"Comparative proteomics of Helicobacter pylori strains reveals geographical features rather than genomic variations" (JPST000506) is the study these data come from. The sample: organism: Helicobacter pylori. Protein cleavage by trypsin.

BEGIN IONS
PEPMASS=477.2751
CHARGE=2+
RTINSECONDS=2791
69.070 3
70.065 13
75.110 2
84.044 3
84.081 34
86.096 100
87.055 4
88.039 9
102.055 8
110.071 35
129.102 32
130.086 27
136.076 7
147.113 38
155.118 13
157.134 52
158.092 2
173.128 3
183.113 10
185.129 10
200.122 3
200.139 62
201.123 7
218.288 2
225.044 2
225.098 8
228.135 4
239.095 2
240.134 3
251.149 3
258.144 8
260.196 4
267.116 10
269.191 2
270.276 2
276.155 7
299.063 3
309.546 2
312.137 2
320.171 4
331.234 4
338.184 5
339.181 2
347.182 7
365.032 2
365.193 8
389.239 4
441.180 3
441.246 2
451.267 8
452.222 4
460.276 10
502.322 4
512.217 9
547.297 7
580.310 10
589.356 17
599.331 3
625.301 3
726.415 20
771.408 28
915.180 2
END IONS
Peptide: NIHSILEK - 0.99
Chemical formula: C42H72N12O13; Calculated monoisotopic mass: 952.5342 Da; Precursor mass error: +1.5 ppm; Share of listed intensity explained: 68%; Bonds covered: 6 of 7; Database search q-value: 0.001; Neutral mass: 952.536 Da
Marked peaks:
  84.044 imm E-H2O
  84.081 imm K-NH3
  86.096 imm L/I
  87.055 a1+
  102.055 imm E
  110.071 imm H
  129.102 y1-H2O+
  130.086 y1-NH3+
  147.113 y1+
  173.128 internal SI-CO
  183.113 internal SI-H2O
  200.139 a2+
  201.123 internal SI
  225.098 internal HS
  228.135 b2+
  251.149 internal IH
  258.144 y2-H2O+
  276.155 y2+
  320.171 internal IHS-H2O
  338.184 internal IHS
  347.182 b3-H2O+
  365.193 b3+
  389.239 y3+
  451.267 internal IHSI
  452.222 b4+
  502.322 y4+
  547.297 b5-H2O+
  589.356 y5+
  726.415 y6+